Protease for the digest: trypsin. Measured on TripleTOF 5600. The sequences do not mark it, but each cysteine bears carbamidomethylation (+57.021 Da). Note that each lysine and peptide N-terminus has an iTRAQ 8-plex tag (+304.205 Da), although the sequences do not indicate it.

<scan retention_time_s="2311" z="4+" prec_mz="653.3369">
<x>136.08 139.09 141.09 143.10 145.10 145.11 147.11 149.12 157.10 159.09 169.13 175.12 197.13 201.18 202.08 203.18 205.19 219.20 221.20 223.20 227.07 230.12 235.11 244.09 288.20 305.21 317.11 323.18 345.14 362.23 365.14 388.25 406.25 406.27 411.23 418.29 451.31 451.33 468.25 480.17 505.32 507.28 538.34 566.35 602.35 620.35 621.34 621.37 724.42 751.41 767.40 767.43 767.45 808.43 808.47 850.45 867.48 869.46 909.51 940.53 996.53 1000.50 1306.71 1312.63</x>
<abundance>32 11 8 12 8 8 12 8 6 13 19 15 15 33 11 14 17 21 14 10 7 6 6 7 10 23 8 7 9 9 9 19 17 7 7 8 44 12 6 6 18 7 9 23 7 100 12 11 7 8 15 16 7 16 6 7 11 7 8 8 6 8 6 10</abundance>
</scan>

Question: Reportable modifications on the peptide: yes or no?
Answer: None.

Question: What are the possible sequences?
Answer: TVDFTQDSNYLLTGGQDK (prob. 99%)

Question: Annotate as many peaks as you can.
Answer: b3 (620.35) | y1 (451.31) | immonium Y (136.08) | y2 (566.35) | b2 (505.32) | b4 (767.43) | y5 (808.43) | b9 (1312.63) | int. SNY (365.14) | int. TQD (345.14) | y4 (751.41) | y6 (909.51) | b1 (406.27) | b3-H2O (602.35) | b5-H2O (850.45) | int. DSNY (480.17) | b6 (996.53)